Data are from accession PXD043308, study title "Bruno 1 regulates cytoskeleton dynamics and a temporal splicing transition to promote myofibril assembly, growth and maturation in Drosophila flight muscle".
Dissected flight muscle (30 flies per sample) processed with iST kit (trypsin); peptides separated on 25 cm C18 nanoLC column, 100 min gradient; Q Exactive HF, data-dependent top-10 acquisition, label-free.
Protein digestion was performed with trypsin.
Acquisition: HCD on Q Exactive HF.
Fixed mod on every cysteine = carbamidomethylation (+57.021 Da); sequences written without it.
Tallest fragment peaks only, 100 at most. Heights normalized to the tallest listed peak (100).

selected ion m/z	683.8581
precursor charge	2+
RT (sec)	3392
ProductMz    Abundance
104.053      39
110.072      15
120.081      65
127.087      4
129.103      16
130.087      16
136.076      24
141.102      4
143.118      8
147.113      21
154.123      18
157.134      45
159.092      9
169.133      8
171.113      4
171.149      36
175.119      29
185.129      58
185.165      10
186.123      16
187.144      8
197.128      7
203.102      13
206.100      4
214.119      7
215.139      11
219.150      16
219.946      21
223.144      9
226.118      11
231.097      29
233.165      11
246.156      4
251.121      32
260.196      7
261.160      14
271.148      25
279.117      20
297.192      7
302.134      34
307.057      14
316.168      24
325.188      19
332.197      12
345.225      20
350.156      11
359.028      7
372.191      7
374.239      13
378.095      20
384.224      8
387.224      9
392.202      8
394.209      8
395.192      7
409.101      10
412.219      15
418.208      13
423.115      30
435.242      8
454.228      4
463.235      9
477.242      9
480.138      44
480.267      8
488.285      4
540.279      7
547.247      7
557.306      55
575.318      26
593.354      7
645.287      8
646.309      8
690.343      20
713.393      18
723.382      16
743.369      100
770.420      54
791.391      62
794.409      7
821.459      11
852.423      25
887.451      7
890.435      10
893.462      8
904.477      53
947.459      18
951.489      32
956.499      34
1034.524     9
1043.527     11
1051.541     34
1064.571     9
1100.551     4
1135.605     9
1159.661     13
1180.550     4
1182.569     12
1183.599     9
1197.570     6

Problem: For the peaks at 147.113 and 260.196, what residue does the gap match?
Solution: The spacing of 113.083 matches leucine or isoleucine (L/I), whose residue mass is 113.084.

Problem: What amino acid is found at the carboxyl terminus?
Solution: K, that is, lysine.

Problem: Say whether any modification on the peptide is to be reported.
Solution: No, none to report.

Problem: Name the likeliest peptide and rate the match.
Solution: LAMFLTDSNNIK, confident, 99%

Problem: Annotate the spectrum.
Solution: imm. M = 104.053, imm. F = 120.081, y1-H2O = 129.103, y1-NH3 = 130.087, y1 = 147.113, a2 = 157.134, b2 = 185.129, y2 = 260.196, b3 = 316.168, internal-AMF = 350.156, y3 = 374.239, internal-MFL = 392.202, a4 = 435.242, b4 = 463.235, y4 = 488.285, y5-H2O = 557.306, y5 = 575.318, y6 = 690.343, y7 = 791.391, y8-NH3 = 887.451, y8 = 904.477, y9-NH3 = 1034.524, y9 = 1051.541, y10 = 1182.569

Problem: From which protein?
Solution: Lysine--tRNA ligase (Aats-lys-RC, G7H7Z0), residues 570 to 581; it is shared, with other genes numbering 1.

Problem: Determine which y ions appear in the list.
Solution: y1, y2, y3, y4, y5, y6, y7, y8, y9 and y10.